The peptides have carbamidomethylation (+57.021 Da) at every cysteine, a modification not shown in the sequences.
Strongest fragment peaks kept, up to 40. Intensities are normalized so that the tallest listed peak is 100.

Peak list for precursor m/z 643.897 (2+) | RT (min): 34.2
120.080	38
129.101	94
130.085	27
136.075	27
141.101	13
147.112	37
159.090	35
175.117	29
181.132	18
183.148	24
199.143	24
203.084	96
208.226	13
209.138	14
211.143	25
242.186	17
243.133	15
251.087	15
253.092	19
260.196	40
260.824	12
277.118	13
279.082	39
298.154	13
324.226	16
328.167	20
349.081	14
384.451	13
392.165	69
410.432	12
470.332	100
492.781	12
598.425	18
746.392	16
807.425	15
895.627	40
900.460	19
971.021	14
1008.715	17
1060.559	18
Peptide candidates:
  M[Oxidation]MILALKPIIK (more likely than not)
  MM[Oxidation]ILALKPIIK (less likely)
From protein: Beta-ketoacyl synthase (Fjoh_1093, A5FKY7) | Location: 76-86 | Taxon: Flavobacterium johnsoniae | Measured neutral mass: 1285.779 Da
Assigned peaks, assuming the first: 129.101 y(1)-H2O; 130.085 y(1)-NH3; 147.112 y(1); 242.186 y(2)-H2O; 251.087 a(2); 260.196 y(2); 279.082 b(2); 324.226 internal PII; 328.167 b(3)-CH4SO; 392.165 b(3); 470.332 y(4); 598.425 y(5); 895.627 y(8); 1008.715 y(9)

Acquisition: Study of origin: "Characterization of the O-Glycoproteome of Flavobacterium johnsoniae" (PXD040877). Origin (species): Flavobacterium johnsoniae UW101. Recorded for this sample: strain: UW101; material: soluble fraction; extract: SDS-PAGE gel bands, trypsin digest. The proteins had been digested by trypsin. Recorded on Orbitrap Fusion Lumos.